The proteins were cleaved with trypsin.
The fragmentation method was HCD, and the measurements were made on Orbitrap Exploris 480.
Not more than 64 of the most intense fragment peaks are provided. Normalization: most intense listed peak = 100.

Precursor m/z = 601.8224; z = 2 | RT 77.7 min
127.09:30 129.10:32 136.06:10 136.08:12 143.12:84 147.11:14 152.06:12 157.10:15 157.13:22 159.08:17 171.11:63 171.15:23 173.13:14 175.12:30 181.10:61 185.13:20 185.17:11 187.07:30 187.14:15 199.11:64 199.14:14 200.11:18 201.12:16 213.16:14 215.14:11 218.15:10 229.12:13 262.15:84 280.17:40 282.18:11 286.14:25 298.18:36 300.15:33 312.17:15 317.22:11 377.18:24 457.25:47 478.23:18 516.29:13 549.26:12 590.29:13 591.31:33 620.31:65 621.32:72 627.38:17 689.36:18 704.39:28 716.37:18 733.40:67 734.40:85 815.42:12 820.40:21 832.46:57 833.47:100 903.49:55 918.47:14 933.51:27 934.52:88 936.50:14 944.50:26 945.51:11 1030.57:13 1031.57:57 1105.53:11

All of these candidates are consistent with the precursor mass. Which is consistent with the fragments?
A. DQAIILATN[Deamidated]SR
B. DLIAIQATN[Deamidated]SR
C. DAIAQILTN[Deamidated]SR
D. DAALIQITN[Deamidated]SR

Answer: C
The counts of b and y ions that match are 5 for A, 6 for B, 10 for C and 7 for D.

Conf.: 99%
What each peak is: y1 175.12, y2 262.15, y3 377.18, y4 478.23, y5 591.31, y6 704.39, y7 832.46, y8 903.49, b2 187.07, b3 300.15, y7-NH3 815.42, a2 159.08